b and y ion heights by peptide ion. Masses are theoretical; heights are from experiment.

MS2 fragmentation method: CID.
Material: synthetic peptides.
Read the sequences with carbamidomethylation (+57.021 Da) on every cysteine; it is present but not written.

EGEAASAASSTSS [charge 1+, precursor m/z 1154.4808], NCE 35
468.194 112 y5
539.231 184 y6
545.220 112 b6
610.268 265 y7
616.257 357 b7
687.294 469 b8
697.300 999 y8
768.337 245 y9
774.326 744 b9
839.374 235 y10
861.358 367 b10
962.406 887 b11
968.417 71 y11
1049.438 795 b12

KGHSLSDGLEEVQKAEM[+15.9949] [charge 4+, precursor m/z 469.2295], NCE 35
166.053 40 y1
295.096 20 y2
311.647 60 y5^2
342.173 30 b10^3
361.181 90 y6^2
366.133 20 y3
385.188 110 b11^3
391.693 40 b8^2
410.215 20 b4
418.210 210 b12^3
425.702 30 y7^2
448.235 130 b9^2
460.897 60 b13^3
490.224 10 y8^2
494.228 100 y4
503.595 90 b14^3
512.757 140 b10^2
527.274 50 b15^3
563.598 20 y15^3
570.288 250 b16^3
577.278 999 b11^2
582.605 20 y16^3
622.286 340 y5
626.812 120 b12^2
690.841 60 b13^2
721.355 40 y6
754.889 30 b14^2
790.407 40 b15^2
850.398 10 y7

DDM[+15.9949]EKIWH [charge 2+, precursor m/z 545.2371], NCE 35
156.077 118 y1
231.061 29 b2
342.156 279 y2
378.097 88 b3
430.210 602 y6^2
455.240 382 y3
467.702 44 b7^2
487.724 999 y7^2
507.139 162 b4
583.335 235 y4
635.234 73 b5
712.378 191 y5
748.318 309 b6
859.413 44 y6
934.398 632 b7

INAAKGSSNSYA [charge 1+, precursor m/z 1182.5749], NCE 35
370.208 90 b4
498.303 110 b5
555.325 120 b6
642.357 140 b7
685.279 70 y7
729.389 90 b8
813.374 959 y8
843.432 260 b9
884.411 430 y9
930.464 320 b10
955.448 519 y10
1069.491 130 y11
1093.527 999 b11

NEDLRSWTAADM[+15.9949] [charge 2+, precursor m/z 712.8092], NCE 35
244.093 170 b2
281.080 500 y2
352.117 450 y3
358.172 10 b6^2
359.120 170 b3
423.154 410 y4
451.212 20 b7^2
472.204 70 b4
524.202 569 y5
533.753 30 y9^2
537.254 50 b9^2
572.773 40 b10^2
591.266 210 y10^2
628.305 450 b5
630.286 300 b11^2
655.788 709 y11^2
797.313 230 y7
901.416 779 b7
953.415 180 y8
1002.464 729 b8
1066.499 130 y9
1073.501 969 b9
1144.538 999 b10
1181.526 290 y10
1259.565 410 b11

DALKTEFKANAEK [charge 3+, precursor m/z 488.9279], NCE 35
147.113 20 y1
187.071 50 b2
231.121 20 y4^2
276.155 40 y2
300.155 30 b3
330.687 40 y6^2
347.193 20 y3
404.222 999 y7^2
428.250 20 b4
461.235 70 y4
467.256 10 b8^2
468.743 20 y8^2
502.774 20 b9^2
519.267 210 y9^2
529.298 10 b5
532.273 320 y5
559.796 10 b10^2
583.314 200 y10^2
595.314 20 b11^2
639.856 559 y11^2
658.341 260 b6
659.836 130 b12^2
660.367 110 y6
675.375 20 y12^2
805.409 50 b7
807.436 30 y7
1037.526 20 y9